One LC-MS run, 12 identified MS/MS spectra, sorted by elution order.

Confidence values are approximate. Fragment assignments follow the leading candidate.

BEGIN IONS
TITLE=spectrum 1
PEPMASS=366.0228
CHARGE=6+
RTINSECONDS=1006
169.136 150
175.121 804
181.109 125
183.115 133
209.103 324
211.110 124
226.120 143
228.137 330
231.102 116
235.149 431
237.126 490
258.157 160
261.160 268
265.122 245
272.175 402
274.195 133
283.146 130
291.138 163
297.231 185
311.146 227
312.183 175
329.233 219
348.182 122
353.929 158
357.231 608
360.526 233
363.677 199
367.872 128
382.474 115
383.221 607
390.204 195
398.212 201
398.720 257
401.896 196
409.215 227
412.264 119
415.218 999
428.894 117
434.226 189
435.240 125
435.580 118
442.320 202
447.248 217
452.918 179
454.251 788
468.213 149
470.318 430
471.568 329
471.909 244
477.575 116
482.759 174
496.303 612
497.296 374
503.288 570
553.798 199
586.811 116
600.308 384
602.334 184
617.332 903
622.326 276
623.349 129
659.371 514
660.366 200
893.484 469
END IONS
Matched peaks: 175.121 (y1 +R), 312.183 (y2 +H), 383.221 (y3 +A), 496.303 (y4 +I), 659.371 (y5 +Y), 398.720 (y6++ +H), 893.484 (y7 +P), 447.248 (y7++), 482.759 (y8++ +A), 367.872 (y9+++ +H), 586.811 (y10++ +A), 477.575 (y12+++ +EE), 398.212 (b4), 390.204 (y6-NH3++), 283.146 (b3-H2O)
Peptide call: GDKPVTYEEAHAPHYIAHR
Conf.: 99%
Competing matches: none
Backbone bonds with an ion: 12 of 18
Stretches of unproven order: G1-P4, V5-Y7

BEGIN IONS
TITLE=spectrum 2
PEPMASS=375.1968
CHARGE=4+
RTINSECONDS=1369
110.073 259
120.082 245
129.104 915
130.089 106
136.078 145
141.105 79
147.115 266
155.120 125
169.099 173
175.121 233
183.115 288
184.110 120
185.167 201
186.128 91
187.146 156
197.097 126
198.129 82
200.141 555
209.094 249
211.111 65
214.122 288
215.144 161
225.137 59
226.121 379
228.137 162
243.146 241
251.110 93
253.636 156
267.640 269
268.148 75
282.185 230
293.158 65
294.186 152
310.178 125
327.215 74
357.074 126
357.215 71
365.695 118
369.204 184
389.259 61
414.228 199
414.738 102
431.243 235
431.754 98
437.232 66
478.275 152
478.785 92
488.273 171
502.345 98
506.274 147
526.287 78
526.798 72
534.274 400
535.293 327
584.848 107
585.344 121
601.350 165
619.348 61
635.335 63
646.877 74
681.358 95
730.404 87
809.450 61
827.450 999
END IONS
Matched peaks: 175.121 (y1 +R), 369.204 (y3 +HG), 253.636 (y4++ +H), 619.348 (y5 +I), 310.178 (y5++), 431.243 (y7++ +LE), 365.695 (y6-H2O++), 478.785 (y8-H2O++), 110.073 (Imm-H), 136.078 (Imm-Y)
Peptide call: GTDYSILEIHHGR
Conf.: 90%
Competing matches: none
Backbone bonds with an ion: 5 of 12
Stretches of unproven order: G1-I6, L7-E8, H11-G12

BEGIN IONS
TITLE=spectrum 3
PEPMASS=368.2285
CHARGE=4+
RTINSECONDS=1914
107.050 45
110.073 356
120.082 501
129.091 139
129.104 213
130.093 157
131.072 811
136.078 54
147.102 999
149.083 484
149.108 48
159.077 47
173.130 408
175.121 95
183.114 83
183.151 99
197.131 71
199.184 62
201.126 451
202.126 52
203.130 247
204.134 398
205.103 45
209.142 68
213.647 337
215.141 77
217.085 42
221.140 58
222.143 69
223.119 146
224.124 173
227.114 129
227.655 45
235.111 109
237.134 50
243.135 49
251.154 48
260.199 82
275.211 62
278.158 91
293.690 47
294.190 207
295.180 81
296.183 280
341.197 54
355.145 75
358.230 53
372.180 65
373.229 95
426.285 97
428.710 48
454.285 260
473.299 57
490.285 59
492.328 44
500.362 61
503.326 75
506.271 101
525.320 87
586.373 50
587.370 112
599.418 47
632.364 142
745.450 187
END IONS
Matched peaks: 275.211 (y2 +KK), 503.326 (y4 +EV), 632.364 (y5 +E), 745.450 (y6 +L), 373.229 (y6++), 341.197 (b3 +SRP), 454.285 (b4 +I), 525.320 (b5 +A), 129.104 (y1-H2O), 227.114 (b2-NH3), 426.285 (a4)
Peptide call: SRPIASILEEVKK
Conf.: 90%
Competing matches: none
Backbone bonds with an ion: 7 of 12
Stretches of unproven order: S1-P3, S6-I7, E10-V11

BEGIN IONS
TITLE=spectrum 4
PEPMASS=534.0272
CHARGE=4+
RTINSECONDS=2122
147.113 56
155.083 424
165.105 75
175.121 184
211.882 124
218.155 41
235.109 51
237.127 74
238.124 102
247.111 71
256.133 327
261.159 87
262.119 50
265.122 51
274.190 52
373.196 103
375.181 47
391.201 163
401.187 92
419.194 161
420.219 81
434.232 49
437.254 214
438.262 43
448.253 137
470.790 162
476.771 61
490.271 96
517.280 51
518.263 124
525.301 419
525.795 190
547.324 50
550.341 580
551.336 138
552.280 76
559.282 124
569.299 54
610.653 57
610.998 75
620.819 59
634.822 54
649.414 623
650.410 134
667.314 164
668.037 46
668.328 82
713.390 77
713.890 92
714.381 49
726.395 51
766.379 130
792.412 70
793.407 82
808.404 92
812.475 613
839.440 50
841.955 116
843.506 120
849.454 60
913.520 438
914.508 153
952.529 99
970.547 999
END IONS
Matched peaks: 147.113 (y1 +K), 261.159 (y2 +N), 552.280 (y4 +YQ), 667.314 (y5 +D), 766.379 (y6 +V), 713.390 (y12++), 841.955 (y15++ +GSI), 610.653 (y16+++ +F), 634.822 (b12++), 375.181 (y6-NH3++), 713.890 (y12++ isotope)
Peptide call: MGDFGSIHRPGIVVDYQNK
Conf.: 90%
Competing matches: none
Backbone bonds with an ion: 9 of 18
Stretches of unproven order: M1-D3, G5-I7, H8-I12, Y16-Q17

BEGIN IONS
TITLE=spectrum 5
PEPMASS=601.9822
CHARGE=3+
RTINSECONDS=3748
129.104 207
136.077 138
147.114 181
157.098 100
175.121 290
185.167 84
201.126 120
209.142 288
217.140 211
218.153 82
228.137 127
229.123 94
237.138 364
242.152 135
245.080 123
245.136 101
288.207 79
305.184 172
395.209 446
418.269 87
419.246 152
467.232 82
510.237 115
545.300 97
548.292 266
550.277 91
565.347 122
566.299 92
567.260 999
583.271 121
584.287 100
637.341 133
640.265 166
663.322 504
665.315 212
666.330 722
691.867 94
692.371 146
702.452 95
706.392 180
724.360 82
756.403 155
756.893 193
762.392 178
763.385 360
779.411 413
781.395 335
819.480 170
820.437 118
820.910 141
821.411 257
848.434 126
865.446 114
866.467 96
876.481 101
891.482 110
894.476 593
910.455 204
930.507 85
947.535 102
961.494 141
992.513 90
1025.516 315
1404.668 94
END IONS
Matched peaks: 175.121 (y1 +R), 395.209 (y3 +GY), 510.237 (y4 +D), 567.260 (y5 +G), 666.330 (y6 +V), 779.411 (y7 +L), 910.455 (y8 +M), 467.232 (b4), 566.299 (b5 +V), 637.341 (b6 +A), 724.360 (b7 +S), 781.395 (b8 +G), 894.476 (b9 +I), 1025.516 (b10 +M), 762.392 (y7-NH3), 548.292 (b5-H2O), 763.385 (b8-H2O), 876.481 (b9-H2O), 129.104 (int(VG-CO)), 157.098 (int(VG)), 217.140 (int(IM-CO)), 245.136 (int(IM)), 136.077 (Imm-Y)
Peptide call: ELHSVASGIMLVGDGYR
Conf.: 99%
Competing matches: none
Backbone bonds with an ion: 12 of 16
Stretches of unproven order: E1-S4, G15-Y16

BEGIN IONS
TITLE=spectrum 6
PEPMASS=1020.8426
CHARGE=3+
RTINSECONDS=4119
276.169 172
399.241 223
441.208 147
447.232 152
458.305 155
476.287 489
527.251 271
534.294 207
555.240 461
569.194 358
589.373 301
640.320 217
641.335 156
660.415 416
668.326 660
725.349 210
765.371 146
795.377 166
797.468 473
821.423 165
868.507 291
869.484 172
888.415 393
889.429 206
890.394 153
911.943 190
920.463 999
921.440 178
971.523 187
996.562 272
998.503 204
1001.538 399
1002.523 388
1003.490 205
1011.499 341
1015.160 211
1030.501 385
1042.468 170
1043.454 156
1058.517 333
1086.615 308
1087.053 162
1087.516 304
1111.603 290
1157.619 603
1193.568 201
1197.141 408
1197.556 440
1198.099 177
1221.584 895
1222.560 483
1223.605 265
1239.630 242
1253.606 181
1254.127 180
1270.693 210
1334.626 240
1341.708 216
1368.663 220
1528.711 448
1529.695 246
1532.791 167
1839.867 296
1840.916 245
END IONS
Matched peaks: 276.169 (y2 +TR), 476.287 (y4 +TV), 589.373 (y5 +I), 660.415 (y6 +A), 797.468 (y7 +H), 399.241 (y7++), 868.507 (y8 +A), 996.562 (y9 +Q), 1111.603 (y10 +D), 1239.630 (y11 +Q), 1368.663 (y12 +E), 1528.711 (y13 +C(+57.02)), 821.423 (y14++ +L), 920.463 (y16++ +PT), 1030.501 (y18++ +GY), 1087.053 (y19++ +L), 1253.606 (y22++ +LGY), 555.240 (b5), 668.326 (b6 +L), 725.349 (b7 +G), 888.415 (b8 +Y), 1058.517 (b10 +LG), 1221.584 (b11 +Y), 1532.791 (b14 +PTL), 911.943 (y16-NH3++), 1334.626 (b24-H2O++), 1015.160 (parent-NH3+++)
Peptide call: SC(+57.02)LGHLGYLGYPTLC(+57.02)EQDQAHAITVTR
Conf.: 99%
Competing matches: none
Backbone bonds with an ion: 19 of 26
Stretches of unproven order: S1-H5, P12-T13, T24-V25, T26-R27

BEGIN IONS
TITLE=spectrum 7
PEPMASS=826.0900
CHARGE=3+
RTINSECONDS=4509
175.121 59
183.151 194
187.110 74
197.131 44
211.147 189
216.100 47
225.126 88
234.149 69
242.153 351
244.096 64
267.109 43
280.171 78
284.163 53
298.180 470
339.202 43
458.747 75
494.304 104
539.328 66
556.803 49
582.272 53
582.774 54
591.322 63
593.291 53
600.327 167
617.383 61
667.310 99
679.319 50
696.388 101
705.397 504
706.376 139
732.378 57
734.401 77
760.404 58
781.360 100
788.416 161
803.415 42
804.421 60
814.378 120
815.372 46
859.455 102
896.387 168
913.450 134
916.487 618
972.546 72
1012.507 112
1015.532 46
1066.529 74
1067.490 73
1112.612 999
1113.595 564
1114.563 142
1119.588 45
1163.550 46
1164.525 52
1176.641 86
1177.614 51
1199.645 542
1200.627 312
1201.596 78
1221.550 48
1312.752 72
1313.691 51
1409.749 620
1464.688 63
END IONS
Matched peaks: 234.149 (y2 +SK), 788.416 (y7), 859.455 (y8 +A), 972.546 (y9 +L), 1119.588 (y10 +F), 1176.641 (y11 +G), 1464.688 (y13 +C(+57.02)Q), 267.109 (b2 +HE), 667.310 (b6), 814.378 (b7 +F), 913.450 (b8 +V), 1012.507 (b9 +V), 679.319 (b12++ +C(+57.02)QG)
Peptide call: HESAEIFVVC(+57.02)QGFLAPDKVDSK
Conf.: 90%
Competing matches: none
Backbone bonds with an ion: 11 of 21
Stretches of unproven order: H1-E2, S3-I6, C10-Q11, P16-D20, S21-K22

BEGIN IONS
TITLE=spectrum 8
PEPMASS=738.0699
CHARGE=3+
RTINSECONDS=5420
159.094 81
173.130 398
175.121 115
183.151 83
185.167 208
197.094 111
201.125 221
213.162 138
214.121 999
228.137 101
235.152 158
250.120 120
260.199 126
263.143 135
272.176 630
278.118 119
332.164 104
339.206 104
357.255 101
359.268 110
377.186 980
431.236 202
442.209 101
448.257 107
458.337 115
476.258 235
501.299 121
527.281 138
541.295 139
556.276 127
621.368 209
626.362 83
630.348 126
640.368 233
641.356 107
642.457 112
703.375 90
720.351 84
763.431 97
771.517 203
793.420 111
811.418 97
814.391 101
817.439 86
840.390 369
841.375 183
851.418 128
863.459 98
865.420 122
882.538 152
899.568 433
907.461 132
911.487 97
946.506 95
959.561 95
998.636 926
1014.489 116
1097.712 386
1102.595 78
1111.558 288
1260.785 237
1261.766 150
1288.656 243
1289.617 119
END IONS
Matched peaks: 175.121 (y1 +R), 272.176 (y2 +P), 1014.489 (y9), 1111.558 (y10 +P), 556.276 (y10++), 763.431 (b8)
Peptide call: AAPPALLEPLQPPTDVSQDPR
Conf.: 90%
Competing matches: none
Backbone bonds with an ion: 5 of 20
Stretches of unproven order: A1-E8, P9-Q11, P13-D19
Likely interfering peptide: VNYVVQEAIVVIK, 2+, precursor 737.45. Ions: 214.121 (b2), 260.199 (y2), 359.268 (y3), 377.186 (b3), 458.337 (y4), 476.258 (b4), 642.457 (y6), 899.568 (y8), 998.636 (y9)

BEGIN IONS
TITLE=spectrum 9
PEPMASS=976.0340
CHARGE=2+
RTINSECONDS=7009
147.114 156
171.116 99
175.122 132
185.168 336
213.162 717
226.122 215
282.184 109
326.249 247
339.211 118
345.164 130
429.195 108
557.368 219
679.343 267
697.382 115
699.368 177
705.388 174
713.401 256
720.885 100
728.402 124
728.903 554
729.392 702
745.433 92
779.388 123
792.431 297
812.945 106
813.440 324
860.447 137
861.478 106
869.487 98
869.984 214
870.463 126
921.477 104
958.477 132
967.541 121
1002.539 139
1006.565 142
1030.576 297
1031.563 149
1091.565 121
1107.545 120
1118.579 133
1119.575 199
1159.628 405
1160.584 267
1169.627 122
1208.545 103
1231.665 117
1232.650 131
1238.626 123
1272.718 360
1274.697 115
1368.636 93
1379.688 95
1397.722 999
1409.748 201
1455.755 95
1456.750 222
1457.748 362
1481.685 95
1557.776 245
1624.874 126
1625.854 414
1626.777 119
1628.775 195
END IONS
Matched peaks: 175.122 (y1 +R), 713.401 (y6), 860.447 (y7 +F), 1030.576 (y9 +GL), 1159.628 (y10 +E), 1272.718 (y11 +L), 1409.748 (y12 +H), 705.388 (y12++), 171.116 (b2 +GL), 429.195 (b4 +EE), 679.343 (b6 +LH), 792.431 (b7 +L), 921.477 (b8 +E), 1091.565 (b10 +GL), 1238.626 (b11 +F)
Peptide call: GLEELHLEGLFPQELAR
Conf.: 99%
Competing matches: none
Backbone bonds with an ion: 9 of 16
Stretches of unproven order: G1-L2, G9-L10, P12-A16

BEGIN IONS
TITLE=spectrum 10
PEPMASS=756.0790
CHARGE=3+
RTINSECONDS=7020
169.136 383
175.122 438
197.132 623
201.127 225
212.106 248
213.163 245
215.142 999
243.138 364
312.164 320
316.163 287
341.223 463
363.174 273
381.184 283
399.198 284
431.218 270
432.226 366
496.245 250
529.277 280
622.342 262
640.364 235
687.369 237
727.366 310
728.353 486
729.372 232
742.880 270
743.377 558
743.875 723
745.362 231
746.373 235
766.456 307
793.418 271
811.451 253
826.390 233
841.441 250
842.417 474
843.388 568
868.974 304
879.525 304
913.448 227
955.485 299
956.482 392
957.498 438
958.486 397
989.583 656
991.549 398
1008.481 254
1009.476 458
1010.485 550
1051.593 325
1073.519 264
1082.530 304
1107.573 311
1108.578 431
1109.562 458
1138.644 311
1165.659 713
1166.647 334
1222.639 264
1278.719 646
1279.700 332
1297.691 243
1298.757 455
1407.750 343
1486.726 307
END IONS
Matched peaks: 175.122 (y1 +R), 766.456 (y6), 879.525 (y7 +I), 1051.593 (y9 +GD), 1278.719 (y11 +IN), 1407.750 (y12 +E), 811.451 (y14++ +TL), 868.974 (y15++ +D), 243.138 (b2 +EL), 728.353 (b7-H2O), 841.441 (b8-H2O), 215.142 (a2)
Peptide call: ELSSIDTLEINGDIHLLEVR
Conf.: 90%
Competing matches: none
Backbone bonds with an ion: 9 of 19
Stretches of unproven order: E1-L2, S3-I5, T7-L8, I10-N11, G12-D13, H15-V19

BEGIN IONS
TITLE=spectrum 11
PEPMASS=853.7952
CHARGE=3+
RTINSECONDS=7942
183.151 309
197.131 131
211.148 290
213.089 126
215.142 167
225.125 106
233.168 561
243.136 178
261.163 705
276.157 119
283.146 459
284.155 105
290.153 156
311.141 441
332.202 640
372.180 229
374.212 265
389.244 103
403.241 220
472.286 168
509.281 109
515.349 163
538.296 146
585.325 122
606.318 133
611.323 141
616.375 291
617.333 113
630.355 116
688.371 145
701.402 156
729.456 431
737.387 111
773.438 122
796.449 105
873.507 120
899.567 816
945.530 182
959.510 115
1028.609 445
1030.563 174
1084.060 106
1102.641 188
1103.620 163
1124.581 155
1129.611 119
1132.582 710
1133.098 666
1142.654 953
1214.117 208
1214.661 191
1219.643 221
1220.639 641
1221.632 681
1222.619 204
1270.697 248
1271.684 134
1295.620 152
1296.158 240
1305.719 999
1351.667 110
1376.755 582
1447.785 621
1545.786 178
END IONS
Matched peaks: 472.286 (y4), 773.438 (y7 +TVT), 945.530 (y9 +TA), 1270.697 (y12 +PDI), 796.449 (b9), 959.510 (b10 +Y), 1030.563 (b11 +A), 1129.611 (b12 +V)
Peptide call: APGSLVISAYAVC(+57.02)PDITATVTPDLK
Conf.: 90%
Competing matches: none
Backbone bonds with an ion: 8 of 24
Stretches of unproven order: A1-A9, P14-I16, T17-A18, T19-T21, P22-K25

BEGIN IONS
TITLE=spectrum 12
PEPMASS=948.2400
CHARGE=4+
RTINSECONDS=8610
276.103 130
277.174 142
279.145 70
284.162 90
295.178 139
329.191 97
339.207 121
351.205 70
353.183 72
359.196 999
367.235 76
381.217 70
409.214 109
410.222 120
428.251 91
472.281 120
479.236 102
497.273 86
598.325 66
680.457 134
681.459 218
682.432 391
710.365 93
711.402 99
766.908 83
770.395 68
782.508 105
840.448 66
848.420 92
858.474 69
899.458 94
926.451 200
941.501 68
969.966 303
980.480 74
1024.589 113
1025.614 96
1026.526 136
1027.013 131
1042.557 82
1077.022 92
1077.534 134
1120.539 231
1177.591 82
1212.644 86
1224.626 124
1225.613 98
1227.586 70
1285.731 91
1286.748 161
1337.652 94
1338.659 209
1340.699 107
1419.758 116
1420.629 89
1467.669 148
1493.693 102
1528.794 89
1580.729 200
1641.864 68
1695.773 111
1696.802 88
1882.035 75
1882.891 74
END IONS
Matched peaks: 359.196 (y3 +PDK), 472.281 (y4 +I), 1224.626 (y11), 1338.659 (y12 +N), 1467.669 (y13 +E), 1695.773 (y15 +DL), 848.420 (y15++), 926.451 (y17++ +GV), 969.966 (y18++ +S), 1026.526 (y19++ +L), 1077.022 (y20++ +T), 1120.539 (y21++ +S), 428.251 (b5), 858.474 (b9), 339.207 (b4-H2O), 497.273 (b6-H2O), 598.325 (b7-H2O), 711.402 (b8-H2O), 840.448 (b9-H2O), 941.501 (b10-H2O), 1042.557 (b11-H2O)
Peptide call: VASVASTLETTFETISTLSGVDLENGTC(+57.02)SHPLIPDK
Conf.: 90%
Competing matches: none
Backbone bonds with an ion: 13 of 35
Stretches of unproven order: V1-A5, S6-E9, T10-I15, G20-V21, D22-L23, G26-L32, P34-K36

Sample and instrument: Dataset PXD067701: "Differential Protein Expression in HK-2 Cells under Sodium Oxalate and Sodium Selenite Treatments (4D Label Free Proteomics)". Material from Homo sapiens was analysed. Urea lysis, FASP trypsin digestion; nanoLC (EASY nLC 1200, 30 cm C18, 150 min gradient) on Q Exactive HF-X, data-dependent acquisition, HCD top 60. Conditions of this sample: strain: HK-2; material: cells. For digestion, trypsin was used. For these spectra the fragmentation method was HCD.